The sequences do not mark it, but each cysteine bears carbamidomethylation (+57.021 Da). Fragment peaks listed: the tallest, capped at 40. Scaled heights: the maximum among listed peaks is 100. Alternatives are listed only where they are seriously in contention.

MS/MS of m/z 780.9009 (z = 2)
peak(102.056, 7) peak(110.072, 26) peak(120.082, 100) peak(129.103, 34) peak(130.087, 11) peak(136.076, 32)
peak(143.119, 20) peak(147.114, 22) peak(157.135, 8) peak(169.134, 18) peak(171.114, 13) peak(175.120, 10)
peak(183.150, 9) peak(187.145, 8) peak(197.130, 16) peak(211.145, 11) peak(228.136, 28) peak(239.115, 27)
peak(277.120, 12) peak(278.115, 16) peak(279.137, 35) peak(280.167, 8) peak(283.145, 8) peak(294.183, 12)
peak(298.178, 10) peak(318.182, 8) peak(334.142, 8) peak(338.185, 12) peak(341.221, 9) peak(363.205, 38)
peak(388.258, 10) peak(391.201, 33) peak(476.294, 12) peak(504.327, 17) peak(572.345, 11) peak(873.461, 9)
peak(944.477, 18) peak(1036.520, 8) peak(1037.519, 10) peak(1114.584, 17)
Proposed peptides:
* GLFEGIDEQGPASIK	very likely
Modified residues: none; Intensity explained: 39%; Bonds covered: 6 of 14; Source protein: Large ribosomal subunit protein mL38 (CAALFM_C203560CA, Q5AHD3); Protein positions: 42-56; Taxon: Candida albicans; Measured neutral mass: 1559.787 Da
Interpreted peaks:
  120.082 imm. F
  129.103 y1-18
  147.114 y1
  143.119 a2
  944.477 y9
  1114.584 y11
  171.114 b2
  130.087 y1-17
  572.345 y6
  334.142 int. FEG
  283.145 int. QGP
  318.182 b3
  102.056 imm. E

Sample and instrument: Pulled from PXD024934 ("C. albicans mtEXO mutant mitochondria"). The sample originates from Candida albicans. Experimental condition: material: isolated mitochondria; extract: FASP trypsin digest. The protein sample was treated with trypsin for digestion. Instrument: LTQ Orbitrap Elite; fragmentation: HCD.